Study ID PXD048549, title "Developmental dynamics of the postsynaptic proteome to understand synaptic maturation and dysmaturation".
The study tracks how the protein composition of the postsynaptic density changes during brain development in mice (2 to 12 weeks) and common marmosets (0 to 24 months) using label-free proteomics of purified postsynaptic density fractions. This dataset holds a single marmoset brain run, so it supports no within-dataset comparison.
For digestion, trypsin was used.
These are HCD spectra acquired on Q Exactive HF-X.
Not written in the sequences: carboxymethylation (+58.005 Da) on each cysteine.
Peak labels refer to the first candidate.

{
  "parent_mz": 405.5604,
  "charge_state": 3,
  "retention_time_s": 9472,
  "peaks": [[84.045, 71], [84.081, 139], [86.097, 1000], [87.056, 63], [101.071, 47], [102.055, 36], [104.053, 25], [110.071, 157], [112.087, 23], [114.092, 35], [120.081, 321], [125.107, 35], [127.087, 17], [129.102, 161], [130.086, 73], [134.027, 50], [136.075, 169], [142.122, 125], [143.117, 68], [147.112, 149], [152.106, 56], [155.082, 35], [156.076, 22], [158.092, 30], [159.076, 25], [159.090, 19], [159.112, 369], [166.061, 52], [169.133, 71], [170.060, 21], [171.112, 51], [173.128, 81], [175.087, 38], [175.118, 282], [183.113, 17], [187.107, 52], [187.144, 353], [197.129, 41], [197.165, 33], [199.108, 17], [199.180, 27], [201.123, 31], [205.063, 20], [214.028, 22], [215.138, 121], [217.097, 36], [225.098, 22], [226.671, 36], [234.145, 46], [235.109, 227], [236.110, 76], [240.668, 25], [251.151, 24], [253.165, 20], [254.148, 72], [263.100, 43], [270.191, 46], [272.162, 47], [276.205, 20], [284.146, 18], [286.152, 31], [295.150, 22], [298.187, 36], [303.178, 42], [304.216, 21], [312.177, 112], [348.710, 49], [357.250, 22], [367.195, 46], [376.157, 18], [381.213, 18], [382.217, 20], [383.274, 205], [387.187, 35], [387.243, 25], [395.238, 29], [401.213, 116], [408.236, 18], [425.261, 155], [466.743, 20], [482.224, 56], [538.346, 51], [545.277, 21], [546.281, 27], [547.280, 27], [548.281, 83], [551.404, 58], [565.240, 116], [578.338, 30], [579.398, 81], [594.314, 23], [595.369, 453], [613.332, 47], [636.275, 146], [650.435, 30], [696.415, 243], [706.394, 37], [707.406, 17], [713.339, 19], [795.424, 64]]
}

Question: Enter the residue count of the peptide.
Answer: 10 amino acid residues.

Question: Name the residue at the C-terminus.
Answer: That is arginine (R).

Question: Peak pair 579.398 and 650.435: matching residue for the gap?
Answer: The difference is 71.037, which corresponds to alanine (A), residue mass 71.037.

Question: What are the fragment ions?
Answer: y1 = 175.118, y2 = 303.178, y4 = 565.240, y5 = 636.275, b2 = 270.191, b3 = 383.274, b4 2+ = 240.668, b5 = 579.398, b6 = 650.435, y1-NH3 = 158.092, y2-NH3 = 286.152, b2-NH3 = 253.165, b2-NH3 2+ = 127.087, a5 = 551.404, imm. Q-NH3 = 84.045, imm. L/I = 86.097, imm. Q = 101.071, imm. R-NH3 = 112.087

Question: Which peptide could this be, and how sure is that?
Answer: LRLPVACTQR [firm, 99%]